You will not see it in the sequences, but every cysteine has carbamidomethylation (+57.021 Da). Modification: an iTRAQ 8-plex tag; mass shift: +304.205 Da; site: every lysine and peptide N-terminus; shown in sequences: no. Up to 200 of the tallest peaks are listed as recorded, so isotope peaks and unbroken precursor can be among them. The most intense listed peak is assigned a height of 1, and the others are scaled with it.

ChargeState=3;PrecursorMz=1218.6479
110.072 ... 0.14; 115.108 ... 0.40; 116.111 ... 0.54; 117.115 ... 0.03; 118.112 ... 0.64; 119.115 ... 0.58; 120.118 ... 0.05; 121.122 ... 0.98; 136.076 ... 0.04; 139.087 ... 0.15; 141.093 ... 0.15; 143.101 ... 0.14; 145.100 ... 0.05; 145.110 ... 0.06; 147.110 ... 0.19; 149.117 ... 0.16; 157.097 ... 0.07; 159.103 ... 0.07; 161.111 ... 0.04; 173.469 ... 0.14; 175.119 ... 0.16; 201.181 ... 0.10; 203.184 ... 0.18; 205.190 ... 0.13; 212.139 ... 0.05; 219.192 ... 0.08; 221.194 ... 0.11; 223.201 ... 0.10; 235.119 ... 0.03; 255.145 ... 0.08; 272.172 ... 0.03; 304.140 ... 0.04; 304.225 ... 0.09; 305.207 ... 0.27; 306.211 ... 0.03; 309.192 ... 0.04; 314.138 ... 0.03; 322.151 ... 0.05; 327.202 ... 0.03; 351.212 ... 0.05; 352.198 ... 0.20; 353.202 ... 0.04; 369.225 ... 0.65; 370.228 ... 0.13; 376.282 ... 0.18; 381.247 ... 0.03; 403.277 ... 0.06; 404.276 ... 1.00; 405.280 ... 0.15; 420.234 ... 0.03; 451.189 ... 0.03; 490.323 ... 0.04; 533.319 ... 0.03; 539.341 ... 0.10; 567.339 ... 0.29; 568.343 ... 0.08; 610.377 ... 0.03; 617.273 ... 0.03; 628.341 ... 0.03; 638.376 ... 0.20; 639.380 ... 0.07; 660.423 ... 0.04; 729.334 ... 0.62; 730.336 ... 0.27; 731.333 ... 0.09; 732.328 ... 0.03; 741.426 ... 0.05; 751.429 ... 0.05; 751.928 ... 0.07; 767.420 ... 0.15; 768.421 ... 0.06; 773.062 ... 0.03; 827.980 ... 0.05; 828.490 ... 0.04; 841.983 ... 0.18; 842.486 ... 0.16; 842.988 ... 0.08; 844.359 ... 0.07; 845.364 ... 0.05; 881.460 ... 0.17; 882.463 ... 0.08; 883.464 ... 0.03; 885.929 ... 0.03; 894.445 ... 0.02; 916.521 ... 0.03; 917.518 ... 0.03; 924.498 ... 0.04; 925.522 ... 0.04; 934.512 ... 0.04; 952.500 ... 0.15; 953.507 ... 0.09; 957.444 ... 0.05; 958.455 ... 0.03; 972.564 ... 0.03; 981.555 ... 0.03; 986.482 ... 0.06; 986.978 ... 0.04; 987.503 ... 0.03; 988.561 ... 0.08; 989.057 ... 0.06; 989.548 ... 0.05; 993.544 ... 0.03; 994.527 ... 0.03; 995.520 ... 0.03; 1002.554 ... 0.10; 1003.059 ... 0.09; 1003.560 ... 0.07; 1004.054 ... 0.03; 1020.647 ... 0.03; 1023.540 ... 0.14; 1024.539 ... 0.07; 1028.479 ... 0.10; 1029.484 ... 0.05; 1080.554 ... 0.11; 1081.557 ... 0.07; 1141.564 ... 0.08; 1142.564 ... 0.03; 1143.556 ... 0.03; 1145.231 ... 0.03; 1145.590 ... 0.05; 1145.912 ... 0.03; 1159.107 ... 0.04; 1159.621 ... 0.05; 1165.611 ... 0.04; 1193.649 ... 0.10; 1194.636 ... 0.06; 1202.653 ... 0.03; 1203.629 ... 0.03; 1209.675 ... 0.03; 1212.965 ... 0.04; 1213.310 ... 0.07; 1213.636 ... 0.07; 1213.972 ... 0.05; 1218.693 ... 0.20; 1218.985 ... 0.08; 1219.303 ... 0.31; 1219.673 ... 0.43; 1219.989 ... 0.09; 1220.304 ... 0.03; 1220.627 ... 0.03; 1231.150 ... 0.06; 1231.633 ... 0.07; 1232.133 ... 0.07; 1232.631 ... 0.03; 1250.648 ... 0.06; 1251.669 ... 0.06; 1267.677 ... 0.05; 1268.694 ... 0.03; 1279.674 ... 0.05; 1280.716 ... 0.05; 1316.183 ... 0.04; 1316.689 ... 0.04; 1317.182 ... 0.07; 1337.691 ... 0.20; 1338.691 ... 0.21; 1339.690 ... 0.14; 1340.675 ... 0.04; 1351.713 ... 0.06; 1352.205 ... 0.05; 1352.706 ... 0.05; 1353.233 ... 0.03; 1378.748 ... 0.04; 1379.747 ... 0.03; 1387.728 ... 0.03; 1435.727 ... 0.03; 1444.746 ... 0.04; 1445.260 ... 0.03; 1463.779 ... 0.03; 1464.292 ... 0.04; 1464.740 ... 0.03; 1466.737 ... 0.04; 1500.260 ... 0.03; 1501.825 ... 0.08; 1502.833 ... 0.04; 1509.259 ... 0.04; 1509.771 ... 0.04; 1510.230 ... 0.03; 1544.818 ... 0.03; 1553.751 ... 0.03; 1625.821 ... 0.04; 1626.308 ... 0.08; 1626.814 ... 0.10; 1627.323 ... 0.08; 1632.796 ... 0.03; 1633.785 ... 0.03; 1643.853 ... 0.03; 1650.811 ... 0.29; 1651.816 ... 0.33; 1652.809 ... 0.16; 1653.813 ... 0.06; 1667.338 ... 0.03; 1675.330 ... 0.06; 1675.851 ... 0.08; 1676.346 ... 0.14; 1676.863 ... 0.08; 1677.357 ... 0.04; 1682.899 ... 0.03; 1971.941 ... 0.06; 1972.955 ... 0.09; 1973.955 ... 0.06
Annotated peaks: 175.12 y1 +R, 272.17 y2 +P, 369.23 y3 +P, 729.33 y6 +ACE, 844.36 y7 +D, 957.44 y8 +I, 1028.48 y9 +A, 1141.56 y10 +L, 1337.69 y12 +PV, 1466.74 y13 +E, 1553.75 y14 +S, 1650.81 y15 +P, 894.45 y16++ +H, 1971.94 y18 +PS, 986.48 y18++, 1231.15 y20++ +GK, 1316.18 y22++ +GI, 1351.71 y23++ +A, 1625.82 y28++, 404.28 b1 +V, 567.34 b2 +Y, 638.38 b3 +A, 767.42 b4 +E, 881.46 b5 +N, 952.50 b6 +A, 1023.54 b7 +A, 1080.55 b8 +G, 1193.65 b9 +I, 1250.65 b10 +G, 841.98 b11++ +K, 1002.55 b14++ +PSH, 1159.11 b17++ +PSE, 255.15 y2-NH3, 351.21 y3-H2O, 352.20 y3-NH3, 1632.80 y15-H2O, 885.93 y16-NH3++, 1378.75 y24-NH3++, 1435.73 y25-NH3++, 1500.26 y26-NH3++, 925.52 b13-NH3++, 993.54 b14-H2O++, 1682.90 b27-H2O++, 376.28 a1, 539.34 a2, 610.38 a3, 1212.97 precursor-NH3+++, 235.12 internal HP, 304.14 internal PSH-H2O, 322.15 internal PSH, 381.25 internal PVLA, 451.19 internal HPSE, 110.07 immonium H, 136.08 immonium Y, 115.11 reporter ion, 116.11 reporter ion, 117.12 reporter ion, 118.11 reporter ion, 119.12 reporter ion, 120.12 reporter ion, 121.12 reporter ion, 353.20 y3-NH3 M+1, 370.23 y3 M+1, 405.28 b1 M+1, 568.34 b2 M+1, 639.38 b3 M+1, 730.34 y6 M+1, 731.33 y6 M+2, 768.42 b4 M+1, 842.49 b11++ M+1, 842.99 b11++ M+2, 845.36 y7 M+1, 882.46 b5 M+1, 883.46 b5 M+2, 953.51 b6 M+1, 958.46 y8 M+1, 986.98 y18++ M+1, 1003.06 b14++ M+1, 1003.56 b14++ M+2, 1004.05 b14++ M+3, 1024.54 b7 M+1, 1029.48 y9 M+1, 1081.56 b8 M+1, 1142.56 y10 M+1, 1213.31 precursor-NH3+++ M+1, 1213.64 precursor-NH3+++ M+2, 1213.97 precursor-NH3+++ M+3, 1316.69 y22++ M+1, 1317.18 y22++ M+2, 1338.69 y12 M+1, 1339.69 y12 M+2, 1352.21 y23++ M+1, 1352.71 y23++ M+2, 1651.82 y15 M+1, 1652.81 y15 M+2, 1653.81 y15 M+3, 1972.96 y18 M+1, 1973.96 y18 M+2
Match: VYAENAAGIGKPSHPSEPVLAIDACEPPR 99%
Formula: C147[13C]14H257N43[15N]2O49S
Calculated monoisotopic mass: 3652.9133 Da
Precursor error: +2.3 ppm
Explained intensity: 66%
Backbone bonds with an ion: 24 of 28
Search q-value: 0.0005
Measured neutral mass: 3652.922 Da

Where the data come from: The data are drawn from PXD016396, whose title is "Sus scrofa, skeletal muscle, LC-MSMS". Derived from Sus scrofa domesticus. Recorded for this sample: run type: fraction series; strain: Duroc x Landrace x Large White crossbred; material: longissimus dorsi skeletal muscle; multiplexed diets: control (1.31% lysine), lysine deficiency (0.83% lysine), lysine rescue, pooled reference; fraction: 14. Enzyme: trypsin. The instrument was Orbitrap Fusion, and the fragmentation method was HCD.